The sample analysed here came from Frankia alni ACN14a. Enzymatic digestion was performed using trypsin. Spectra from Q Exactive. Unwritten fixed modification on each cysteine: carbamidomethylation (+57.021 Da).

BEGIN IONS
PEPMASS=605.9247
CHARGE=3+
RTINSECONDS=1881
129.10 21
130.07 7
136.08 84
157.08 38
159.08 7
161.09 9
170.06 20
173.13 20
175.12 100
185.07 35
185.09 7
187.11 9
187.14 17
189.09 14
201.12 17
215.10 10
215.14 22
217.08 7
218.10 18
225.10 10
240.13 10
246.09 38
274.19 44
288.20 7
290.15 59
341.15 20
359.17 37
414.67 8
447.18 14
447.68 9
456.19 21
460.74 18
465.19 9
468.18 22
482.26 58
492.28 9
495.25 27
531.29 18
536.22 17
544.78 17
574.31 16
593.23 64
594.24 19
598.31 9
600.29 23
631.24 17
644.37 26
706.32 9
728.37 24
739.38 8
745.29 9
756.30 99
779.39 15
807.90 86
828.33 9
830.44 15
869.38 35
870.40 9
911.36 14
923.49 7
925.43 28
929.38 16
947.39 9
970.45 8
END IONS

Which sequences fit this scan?
SHDQYNTTIYGMDDR (secure, 99%)

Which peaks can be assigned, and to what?
175.12 → y1
290.15 → y2
593.23 → y5
756.30 → y6
869.38 → y7
225.10 → b2
468.18 → b4
631.24 → b5
745.29 → b6
947.39 → b8
828.33 → b7-H2O
414.67 → b7-H2O(2+)
929.38 → b8-H2O
465.19 → b8-H2O(2+)
136.08 → imm(Y)

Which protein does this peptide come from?
Formate dehydrogenase (C-terminal) (FRAAL2445, Q0RN02), residues 660 to 674.